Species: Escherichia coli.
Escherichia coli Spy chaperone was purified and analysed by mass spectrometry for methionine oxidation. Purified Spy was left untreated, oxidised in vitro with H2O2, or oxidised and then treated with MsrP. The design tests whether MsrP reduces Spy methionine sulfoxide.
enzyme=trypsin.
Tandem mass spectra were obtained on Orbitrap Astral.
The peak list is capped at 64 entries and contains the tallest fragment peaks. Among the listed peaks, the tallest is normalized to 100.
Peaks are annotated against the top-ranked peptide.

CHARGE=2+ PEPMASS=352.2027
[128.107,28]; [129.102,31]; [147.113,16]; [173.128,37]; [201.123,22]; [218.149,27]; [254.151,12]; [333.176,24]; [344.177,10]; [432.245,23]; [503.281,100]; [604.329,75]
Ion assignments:
  147.113 y1+ +K
  218.149 y2+ +A
  333.176 y3+ +D
  432.245 y4+ +V
  503.281 y5+ +A
  604.329 y6+ +T
  201.123 b2+ +VT
  129.102 y1-H2O+
  254.151 b3-H2O+
  173.128 a2+
Call: VTAVDAK
How sure: confident
Modified residues: none | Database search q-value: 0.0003 | From protein: Small ribosomal subunit protein bS1 (rpsA, P0AG69) | Location: 458-464 | Precursor neutral mass: 702.391 Da | Residues whose order the peaks leave open: none